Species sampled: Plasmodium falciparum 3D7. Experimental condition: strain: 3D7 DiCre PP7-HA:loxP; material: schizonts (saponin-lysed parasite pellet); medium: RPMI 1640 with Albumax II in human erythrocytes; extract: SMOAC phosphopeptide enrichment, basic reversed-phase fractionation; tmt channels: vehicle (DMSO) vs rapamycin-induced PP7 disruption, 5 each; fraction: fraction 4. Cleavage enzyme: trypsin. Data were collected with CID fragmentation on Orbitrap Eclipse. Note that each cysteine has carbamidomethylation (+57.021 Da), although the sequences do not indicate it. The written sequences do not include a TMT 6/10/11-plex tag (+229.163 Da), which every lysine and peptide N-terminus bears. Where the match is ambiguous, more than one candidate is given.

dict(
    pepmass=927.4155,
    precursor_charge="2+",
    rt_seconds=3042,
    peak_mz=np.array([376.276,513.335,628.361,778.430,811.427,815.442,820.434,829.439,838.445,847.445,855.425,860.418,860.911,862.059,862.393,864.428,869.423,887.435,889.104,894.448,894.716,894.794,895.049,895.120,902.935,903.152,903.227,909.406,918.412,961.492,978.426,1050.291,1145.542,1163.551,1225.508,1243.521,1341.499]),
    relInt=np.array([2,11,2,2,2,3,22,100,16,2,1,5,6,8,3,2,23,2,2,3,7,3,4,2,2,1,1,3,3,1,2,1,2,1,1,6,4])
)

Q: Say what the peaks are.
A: 376.276 y(1) +K, 513.335 y(2) +H, 628.361 y(3) +D, 909.406 y(5) +NS[Phospho], 778.430 b(5), 1341.499 b(9), 811.427 y(5)-H3PO4, 978.426 y(6)-H3PO4, 847.445 b(6)-H3PO4, 961.492 b(7)-H3PO4, 1243.521 b(9)-H3PO4, 918.412 p-H2O 2+

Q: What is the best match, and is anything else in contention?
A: YGTLNS[Phospho]NS[Phospho]DHK (99%)

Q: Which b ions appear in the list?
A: b5 and b9.

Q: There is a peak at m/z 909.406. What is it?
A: At m/z 909.406: y(5), corresponding to the last 5 residues (NSDHK), charge 1+.